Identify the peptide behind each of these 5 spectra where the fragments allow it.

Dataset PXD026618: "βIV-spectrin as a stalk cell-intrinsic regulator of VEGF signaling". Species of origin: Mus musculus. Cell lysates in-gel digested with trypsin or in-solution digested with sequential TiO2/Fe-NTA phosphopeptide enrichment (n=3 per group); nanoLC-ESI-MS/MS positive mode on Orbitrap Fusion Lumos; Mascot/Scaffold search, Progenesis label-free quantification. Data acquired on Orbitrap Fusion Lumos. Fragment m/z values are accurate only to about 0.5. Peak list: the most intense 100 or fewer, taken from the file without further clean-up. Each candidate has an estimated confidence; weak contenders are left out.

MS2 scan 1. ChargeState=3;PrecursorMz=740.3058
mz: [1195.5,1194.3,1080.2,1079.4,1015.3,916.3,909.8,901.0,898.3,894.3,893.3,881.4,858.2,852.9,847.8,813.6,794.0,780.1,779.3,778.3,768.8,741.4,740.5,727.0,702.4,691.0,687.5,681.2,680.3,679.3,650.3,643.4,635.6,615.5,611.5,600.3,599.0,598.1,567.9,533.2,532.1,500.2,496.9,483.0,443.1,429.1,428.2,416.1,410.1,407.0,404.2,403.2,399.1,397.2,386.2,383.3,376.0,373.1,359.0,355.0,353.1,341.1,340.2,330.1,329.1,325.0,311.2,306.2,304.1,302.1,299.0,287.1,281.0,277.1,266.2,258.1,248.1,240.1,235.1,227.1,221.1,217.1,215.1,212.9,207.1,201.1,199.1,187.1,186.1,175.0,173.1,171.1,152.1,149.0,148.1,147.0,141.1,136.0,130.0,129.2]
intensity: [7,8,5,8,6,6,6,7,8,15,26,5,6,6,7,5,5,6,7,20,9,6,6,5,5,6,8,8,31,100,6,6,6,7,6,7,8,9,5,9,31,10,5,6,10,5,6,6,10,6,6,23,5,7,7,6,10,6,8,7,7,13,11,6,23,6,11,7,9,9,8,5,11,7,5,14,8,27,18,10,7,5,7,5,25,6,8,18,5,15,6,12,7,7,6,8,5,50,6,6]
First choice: GTVAVGDS(ph)EEDGEDVFEVER
Reliability: secure
Backbone bonds with an ion: 12 of 19 | Protein match: M-phase phosphoprotein 8 (Mphosph8, Q3TYA6) | Organism: Mus musculus | Stretches of unproven order: G1-V3, G6-E10, G12-E13
Identified fragments:
| m/z | ion |
|---|---|
| 175.0 | y1 |
| 240.1 | b3-H2O |
| 258.1 | b3 |
| 287.1 | y2-NH3 |
| 304.1 | y2 |
| 311.2 | b4-H2O |
| 329.1 | b4 |
| 340.2 | y5++ |
| 386.2 | y3-NH3 |
| 403.2 | y3 |
| 404.2 | y3 M+1 |
| 410.1 | b5-H2O |
| 428.2 | b5 |
| 532.1 | y4 |
| 533.2 | y4 M+1 |
| 598.1 | y10++ |
| 679.3 | y5 |
| 680.3 | y5 M+1 |
| 778.3 | y6 |
| 779.3 | y6 M+1 |
| 893.3 | y7 |
| 894.3 | y7 M+1 |
| 1079.4 | y9 |
| 1080.2 | y9 M+1 |

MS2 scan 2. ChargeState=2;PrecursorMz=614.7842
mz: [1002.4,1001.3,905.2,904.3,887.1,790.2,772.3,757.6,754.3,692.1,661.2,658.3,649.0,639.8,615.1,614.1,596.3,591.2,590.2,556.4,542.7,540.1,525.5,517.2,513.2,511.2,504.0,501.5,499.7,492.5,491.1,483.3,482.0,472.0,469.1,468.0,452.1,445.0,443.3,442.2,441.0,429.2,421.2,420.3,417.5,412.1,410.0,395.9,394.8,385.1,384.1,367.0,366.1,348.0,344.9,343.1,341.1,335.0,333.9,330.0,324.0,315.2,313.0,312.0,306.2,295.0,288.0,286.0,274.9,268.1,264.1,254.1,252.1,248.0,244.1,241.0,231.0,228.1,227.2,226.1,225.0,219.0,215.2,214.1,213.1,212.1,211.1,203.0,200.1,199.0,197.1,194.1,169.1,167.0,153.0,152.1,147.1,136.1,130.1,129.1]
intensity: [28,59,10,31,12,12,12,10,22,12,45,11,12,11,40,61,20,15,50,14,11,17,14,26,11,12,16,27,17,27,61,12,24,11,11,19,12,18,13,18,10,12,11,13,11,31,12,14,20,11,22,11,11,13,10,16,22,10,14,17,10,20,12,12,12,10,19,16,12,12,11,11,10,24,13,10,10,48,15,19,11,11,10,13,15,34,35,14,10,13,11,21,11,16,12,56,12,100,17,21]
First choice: VQPNEAVY(ph)TK
Reliability: probable
Backbone bonds with an ion: 8 of 9 | Protein match: Glucose-6-phosphate 1-dehydrogenase X (G6pdx, Q00612) | Organism: Mus musculus | Stretches of unproven order: V1-Q2
Identified fragments:
| m/z | ion |
|---|---|
| 147.1 | y1 |
| 211.1 | b2-NH3 |
| 228.1 | b2 |
| 248.0 | y2 |
| 491.1 | y3 |
| 590.2 | y4 |
| 591.2 | y4 M+1 |
| 661.2 | y5 |
| 772.3 | y6-H2O |
| 790.2 | y6 |
| 904.3 | y7 |
| 905.2 | y7 M+1 |
| 1001.3 | y8 |
| 1002.4 | y8 M+1 |

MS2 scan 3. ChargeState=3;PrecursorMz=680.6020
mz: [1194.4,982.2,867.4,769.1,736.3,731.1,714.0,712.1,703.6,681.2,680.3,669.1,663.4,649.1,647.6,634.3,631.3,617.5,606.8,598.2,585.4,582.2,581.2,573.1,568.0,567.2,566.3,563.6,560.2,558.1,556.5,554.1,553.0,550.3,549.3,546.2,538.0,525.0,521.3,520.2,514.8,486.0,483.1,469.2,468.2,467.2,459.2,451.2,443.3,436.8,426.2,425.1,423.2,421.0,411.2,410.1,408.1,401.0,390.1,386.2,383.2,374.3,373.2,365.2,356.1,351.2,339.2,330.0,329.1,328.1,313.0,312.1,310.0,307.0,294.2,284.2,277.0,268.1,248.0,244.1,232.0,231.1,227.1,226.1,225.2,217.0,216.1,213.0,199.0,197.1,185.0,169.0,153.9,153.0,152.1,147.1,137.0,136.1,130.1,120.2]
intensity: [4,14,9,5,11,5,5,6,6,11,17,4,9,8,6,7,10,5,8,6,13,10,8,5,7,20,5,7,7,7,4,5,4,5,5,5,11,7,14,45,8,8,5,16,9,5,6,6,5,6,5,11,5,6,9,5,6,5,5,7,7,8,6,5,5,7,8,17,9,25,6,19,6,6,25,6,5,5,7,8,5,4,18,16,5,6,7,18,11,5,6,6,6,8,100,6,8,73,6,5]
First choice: SQS(ph)TTFNPDDMSEPEFK
Reliability: favoured
Other possibilities: SQST(ph)TFNPDDMSEPEFK [outside chance]; S(ph)QSTTFNPDDMSEPEFK [outside chance]; SQSTT(ph)FNPDDMSEPEFK [outside chance]
Too few site-determining ions to place the modification firmly.
Protein match: Liprin-beta-1 (Ppfibp1, Q8C8U0) | Organism: Mus musculus
Identified fragments, assuming the first:
| m/z | ion |
|---|---|
| 147.1 | y1 |
| 199.0 | b2-NH3 |
| 216.1 | b2 |
| 244.1 | b5-H3PO4++ |
| 294.2 | y2 |
| 383.2 | b3 |
| 386.2 | b4-H3PO4 |
| 520.2 | y4 |
| 521.3 | y4 M+1 |
| 549.3 | y9++ |
| 567.2 | b5-H2O |
| 568.0 | b5-H2O M+1 |
| 631.3 | y5-H2O |
| 634.3 | b6-H3PO4 |
| 736.3 | y6 |
| 867.4 | y7 |

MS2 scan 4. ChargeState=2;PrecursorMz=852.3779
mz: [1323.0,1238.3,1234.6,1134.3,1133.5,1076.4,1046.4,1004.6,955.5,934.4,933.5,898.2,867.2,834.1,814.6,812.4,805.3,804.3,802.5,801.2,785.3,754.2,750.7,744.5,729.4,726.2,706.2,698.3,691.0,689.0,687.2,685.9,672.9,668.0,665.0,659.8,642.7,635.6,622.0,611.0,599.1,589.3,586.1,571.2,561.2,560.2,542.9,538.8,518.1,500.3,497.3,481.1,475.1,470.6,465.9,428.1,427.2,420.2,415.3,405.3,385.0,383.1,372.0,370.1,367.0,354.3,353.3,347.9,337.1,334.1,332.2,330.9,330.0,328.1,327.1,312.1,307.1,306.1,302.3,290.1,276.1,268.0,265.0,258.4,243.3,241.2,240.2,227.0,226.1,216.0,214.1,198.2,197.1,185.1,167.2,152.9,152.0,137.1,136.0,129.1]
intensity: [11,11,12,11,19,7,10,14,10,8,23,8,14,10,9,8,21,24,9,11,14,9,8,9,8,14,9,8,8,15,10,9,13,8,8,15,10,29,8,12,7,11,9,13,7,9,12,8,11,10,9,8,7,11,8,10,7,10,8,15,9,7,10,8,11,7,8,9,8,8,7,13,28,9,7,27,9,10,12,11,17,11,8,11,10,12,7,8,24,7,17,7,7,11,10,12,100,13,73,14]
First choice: SQS(ph)STSLESQALETR
Reliability: uncertain
Other possibilities: S(ph)QSSTSLESQALETR [outside chance]; SQSS(ph)TSLESQALETR [outside chance]
Too few site-determining ions to place the modification firmly.
Protein match: SH3 domain-binding protein 5 (Sh3bp5, Q9Z131) | Organism: Mus musculus
Identified fragments, assuming the first:
| m/z | ion |
|---|---|
| 198.2 | b2-H2O |
| 216.0 | b2 |
| 276.1 | y2 |
| 383.1 | b3 |
| 405.3 | y3 |
| 500.3 | y4-H2O |
| 560.2 | b6-H3PO4 |
| 571.2 | b5 |
| 589.3 | y5 |
| 933.5 | y8 |
| 934.4 | y8 M+1 |
| 1046.4 | y9 |
| 1133.5 | y10 |
| 1134.3 | y10 M+1 |
| 1234.6 | y11 |

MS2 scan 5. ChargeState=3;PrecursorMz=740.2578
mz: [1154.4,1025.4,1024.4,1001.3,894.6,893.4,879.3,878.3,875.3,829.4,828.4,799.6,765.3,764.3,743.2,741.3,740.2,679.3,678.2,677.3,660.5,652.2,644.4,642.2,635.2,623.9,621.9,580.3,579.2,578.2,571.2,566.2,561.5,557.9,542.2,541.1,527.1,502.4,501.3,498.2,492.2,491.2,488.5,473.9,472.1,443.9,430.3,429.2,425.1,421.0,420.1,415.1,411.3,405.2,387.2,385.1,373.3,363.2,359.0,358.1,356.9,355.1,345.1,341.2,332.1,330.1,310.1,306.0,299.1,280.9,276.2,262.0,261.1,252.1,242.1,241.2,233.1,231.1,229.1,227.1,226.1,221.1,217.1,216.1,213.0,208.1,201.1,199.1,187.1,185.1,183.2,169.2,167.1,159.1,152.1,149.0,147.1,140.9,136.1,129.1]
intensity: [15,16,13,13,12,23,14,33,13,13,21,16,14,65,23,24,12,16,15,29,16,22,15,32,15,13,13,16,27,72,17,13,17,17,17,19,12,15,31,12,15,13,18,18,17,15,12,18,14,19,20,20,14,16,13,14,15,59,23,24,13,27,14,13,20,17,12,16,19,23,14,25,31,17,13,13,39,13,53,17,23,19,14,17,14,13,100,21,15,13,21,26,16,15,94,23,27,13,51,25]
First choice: no confident match